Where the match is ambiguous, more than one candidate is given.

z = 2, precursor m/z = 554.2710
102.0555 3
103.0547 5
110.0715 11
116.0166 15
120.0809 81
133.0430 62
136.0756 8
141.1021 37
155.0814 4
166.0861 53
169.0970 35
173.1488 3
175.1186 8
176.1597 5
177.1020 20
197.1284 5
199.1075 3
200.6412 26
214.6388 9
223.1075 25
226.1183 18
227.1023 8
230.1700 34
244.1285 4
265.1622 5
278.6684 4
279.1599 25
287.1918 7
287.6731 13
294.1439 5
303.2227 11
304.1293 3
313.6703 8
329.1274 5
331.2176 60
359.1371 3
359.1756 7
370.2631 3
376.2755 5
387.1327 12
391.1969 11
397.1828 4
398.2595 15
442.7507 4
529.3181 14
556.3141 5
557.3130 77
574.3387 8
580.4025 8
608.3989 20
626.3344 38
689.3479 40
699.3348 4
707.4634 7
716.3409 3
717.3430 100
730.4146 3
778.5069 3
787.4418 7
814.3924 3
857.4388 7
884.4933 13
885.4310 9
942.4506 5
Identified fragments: immonium E (102.0555); immonium F (120.0809); immonium C(cam) (133.0430); int(PA-28) (141.1021); y1 (166.0861); int(PA) (169.0970); int(PE-28) (199.1075); y2 (223.1075); int(PAG) (226.1183); int(PE) (227.1023); intact tag (230.1700); y3 (294.1439); a1 (303.2227); int(C[Carbamidomethyl]PA) (329.1274); b1 (331.2176); int(PEC[Carbamidomethyl]) (387.1327); y4 (391.1969); a3 (529.3181); b3 (557.3130); a4 (689.3479); b4-18 (699.3348); b4 (717.3430); b5 (814.3924); a6 (857.4388); b6 (885.4310); b7 (942.4506)
Suggested sequence: [TMT6plex]-TPEC[Carbamidomethyl]PAGF - 99%
Modifications: a TMT 6/10/11-plex tag on the N-terminus and carbamidomethylation on C4 | Chemical formula: C46[13C]4H75N10[15N]O15S | Theoretical neutral mass: 1106.5269 Da | Precursor error: +0.5 ppm | Intensity explained: 68% | Cleavages seen: 6 of 7 | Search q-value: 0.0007 | Protein match: Autotaxin (ENPP2, A0A8C0YTW1) | Observed mass: 1106.527 Da | Peptide ends: one end was not made by the enzyme | Residues whose order the peaks leave open: P2-E3

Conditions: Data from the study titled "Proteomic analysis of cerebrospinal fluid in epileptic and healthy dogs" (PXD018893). This one is from Canis lupus familiaris. Experimental condition: material: cerebrospinal fluid. The peptides come from proteins digested with trypsin. The instrument was Q Exactive Plus.